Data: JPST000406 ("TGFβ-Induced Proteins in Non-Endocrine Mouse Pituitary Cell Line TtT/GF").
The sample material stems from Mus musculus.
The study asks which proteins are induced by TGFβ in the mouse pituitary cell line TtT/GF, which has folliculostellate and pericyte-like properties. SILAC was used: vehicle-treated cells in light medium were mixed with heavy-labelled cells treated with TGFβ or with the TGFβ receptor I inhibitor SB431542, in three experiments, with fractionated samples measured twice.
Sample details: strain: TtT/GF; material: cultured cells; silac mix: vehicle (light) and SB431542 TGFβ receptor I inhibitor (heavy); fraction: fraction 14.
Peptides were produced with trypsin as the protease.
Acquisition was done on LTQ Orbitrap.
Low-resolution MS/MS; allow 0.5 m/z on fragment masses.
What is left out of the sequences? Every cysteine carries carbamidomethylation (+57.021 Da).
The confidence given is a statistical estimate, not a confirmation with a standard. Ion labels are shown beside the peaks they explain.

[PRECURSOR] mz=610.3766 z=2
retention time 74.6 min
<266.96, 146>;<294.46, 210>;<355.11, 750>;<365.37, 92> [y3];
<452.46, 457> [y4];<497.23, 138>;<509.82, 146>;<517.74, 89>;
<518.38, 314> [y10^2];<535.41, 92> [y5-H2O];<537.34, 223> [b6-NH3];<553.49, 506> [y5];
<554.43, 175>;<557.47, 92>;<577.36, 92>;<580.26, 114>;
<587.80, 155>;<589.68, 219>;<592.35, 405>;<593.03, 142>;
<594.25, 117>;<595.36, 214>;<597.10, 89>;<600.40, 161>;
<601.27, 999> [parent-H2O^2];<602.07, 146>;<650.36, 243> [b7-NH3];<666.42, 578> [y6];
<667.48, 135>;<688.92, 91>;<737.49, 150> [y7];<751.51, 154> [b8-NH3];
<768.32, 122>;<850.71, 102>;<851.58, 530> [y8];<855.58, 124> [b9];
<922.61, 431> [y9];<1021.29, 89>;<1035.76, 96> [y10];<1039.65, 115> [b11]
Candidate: ALLANALTSALR[+6.0201] [confident]
Molecular formula: C47[13C]6H96N16O16; Monoisotopic mass: 1218.7392 Da; Intensity explained: 55%; Cleavages seen: 9 of 11; Taxon: Mus musculus